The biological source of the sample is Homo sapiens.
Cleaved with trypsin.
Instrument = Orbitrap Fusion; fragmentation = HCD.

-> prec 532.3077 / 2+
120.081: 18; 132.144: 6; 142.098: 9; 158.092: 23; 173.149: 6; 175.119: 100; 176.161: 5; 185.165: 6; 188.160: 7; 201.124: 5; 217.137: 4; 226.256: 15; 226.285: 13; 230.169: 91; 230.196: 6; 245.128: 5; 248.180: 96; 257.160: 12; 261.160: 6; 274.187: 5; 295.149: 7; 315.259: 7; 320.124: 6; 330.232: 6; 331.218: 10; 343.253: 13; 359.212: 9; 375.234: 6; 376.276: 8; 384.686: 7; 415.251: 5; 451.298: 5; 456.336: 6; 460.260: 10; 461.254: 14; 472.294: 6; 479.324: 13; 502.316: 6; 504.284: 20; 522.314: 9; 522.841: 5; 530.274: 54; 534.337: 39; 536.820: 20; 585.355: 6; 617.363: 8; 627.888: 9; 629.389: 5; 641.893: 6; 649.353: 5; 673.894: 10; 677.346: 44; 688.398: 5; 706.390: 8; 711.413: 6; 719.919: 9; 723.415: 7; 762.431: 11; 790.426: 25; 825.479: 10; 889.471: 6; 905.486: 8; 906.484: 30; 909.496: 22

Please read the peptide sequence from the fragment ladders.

The precursor sits at m/z 532.3077 with charge 2+, so the neutral mass is 1062.601 Da.

y series (read from the C-terminus; start 19.018, water plus a proton):
y1 175.119: +156.101 = R
y2 274.187: +99.068 = V
y4 534.337: +260.150 = a gap that could be F + L/I
y6 706.390: +172.053 = a gap that could be D + G
From the final y ion to the whole peptide (MH+): 357.22 = Q with the terminal +229.16

b series from the N-terminal end, starting value H+ (1.007):
b2 415.251: +414.244 = a gap that could be A + N, or G + Q, after taking off the terminal +229.16
b3 530.274: +115.023 = D
b4 677.346: +147.072 = F
b5 790.426: +113.080 = L/I
The gap from the last b ion to the whole peptide (MH+, less water) is 255.17, which corresponds to a gap that could be R + V

The complement of y 706.390 lies 57.03 from b 415.251: G

Result: (tmt)-QGDFLVR, 1062.602 Da (calculated). The steps do not tell L from I, so the letters chosen there are not shown by the ladders.

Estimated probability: 98%
Identified fragments: y1 at 175.119; whole tag at 230.169; b3 at 530.274; b4 at 677.346; y4 at 534.337; b5 at 790.426; y1-NH3 at 158.092; Imm-F at 120.081; y2-NH3 at 257.160; a5 at 762.431; y6 at 706.390; a1 at 330.232; internal-GDF at 320.124; y2 at 274.187; b2 at 415.251; a4 at 649.353